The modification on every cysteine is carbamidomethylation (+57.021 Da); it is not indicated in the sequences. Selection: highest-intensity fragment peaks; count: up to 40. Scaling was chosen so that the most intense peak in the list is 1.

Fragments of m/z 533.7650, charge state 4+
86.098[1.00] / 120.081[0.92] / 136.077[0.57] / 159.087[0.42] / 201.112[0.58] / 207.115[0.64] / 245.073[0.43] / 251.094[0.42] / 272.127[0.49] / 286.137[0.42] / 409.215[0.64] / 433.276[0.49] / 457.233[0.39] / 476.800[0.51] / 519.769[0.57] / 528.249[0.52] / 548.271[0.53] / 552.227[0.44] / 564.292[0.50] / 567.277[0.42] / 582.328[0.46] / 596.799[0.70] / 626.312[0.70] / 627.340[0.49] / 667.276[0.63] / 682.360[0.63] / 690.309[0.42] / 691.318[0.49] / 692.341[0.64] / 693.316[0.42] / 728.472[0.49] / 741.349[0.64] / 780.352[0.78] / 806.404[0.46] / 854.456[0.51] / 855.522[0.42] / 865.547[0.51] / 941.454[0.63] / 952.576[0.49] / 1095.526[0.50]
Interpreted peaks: 86.098 [immonium L/I] | 272.127 [b3] | 519.769 [y8++] | 528.249 [b5] | 548.271 [y9++] | 567.277 [PGPSLD internal] | 596.799 [y10++] | 626.312 [y4] | 741.349 [y5] | 941.454 [y7] | 1095.526 [y9]
Interpretation: AEAQQVEALPGPSLDQWHR
Certainty: 90%
Other contenders: none
Matched intensity: 31%
Protein: ADP-ribosylation factor-like protein 6-interacting protein 4 (ARL6IP4, Q66PJ3)
Taxon: Homo sapiens
Precursor neutral mass: 2131.031 Da

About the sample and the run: Species of origin: Homo sapiens. Sample conditions: material: induced pluripotent stem cells; strain: 32R1-P32. Enzymatic digestion was performed using trypsin. MS instrument: TripleTOF 5600.